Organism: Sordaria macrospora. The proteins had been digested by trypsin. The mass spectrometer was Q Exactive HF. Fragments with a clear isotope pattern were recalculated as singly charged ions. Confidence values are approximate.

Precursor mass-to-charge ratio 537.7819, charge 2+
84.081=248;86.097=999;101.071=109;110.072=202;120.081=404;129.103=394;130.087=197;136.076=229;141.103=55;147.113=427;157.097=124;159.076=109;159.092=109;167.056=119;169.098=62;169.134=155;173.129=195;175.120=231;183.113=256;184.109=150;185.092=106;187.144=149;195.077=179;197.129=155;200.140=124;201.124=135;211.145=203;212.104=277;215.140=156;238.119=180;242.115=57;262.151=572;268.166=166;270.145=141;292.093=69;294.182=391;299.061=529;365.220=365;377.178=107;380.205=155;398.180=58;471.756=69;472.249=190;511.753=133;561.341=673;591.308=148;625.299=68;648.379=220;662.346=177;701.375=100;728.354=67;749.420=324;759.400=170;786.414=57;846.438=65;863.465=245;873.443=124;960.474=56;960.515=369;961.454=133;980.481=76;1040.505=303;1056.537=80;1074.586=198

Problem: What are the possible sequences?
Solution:
1. NPNTSPVAFK (confidence 0.99)

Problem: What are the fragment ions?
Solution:
84.081 → imm(K-NH3)
120.081 → imm(F)
129.103 → y1-H2O
130.087 → y1-NH3
147.113 → y1
184.109 → a2
195.077 → b2-NH3
212.104 → b2
268.166 → int. PVA
294.182 → y2
365.220 → y3
471.756 → y9-H2O^2
472.249 → y9-NH3^2
561.341 → y5
648.379 → y6
749.420 → y7
846.438 → y8-NH3
863.465 → y8
960.515 → y9

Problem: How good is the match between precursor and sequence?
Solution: The theoretical m/z is 537.7826, which gives an error of -1.2 ppm.

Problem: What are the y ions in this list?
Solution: y1, y2, y3, y5, y6, y7, y8 and y9.

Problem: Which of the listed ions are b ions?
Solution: b2.

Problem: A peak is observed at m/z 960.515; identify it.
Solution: Assignment for m/z 960.515: y9, i.e. the last 9 residues (PNTSPVAFK), charge 1+.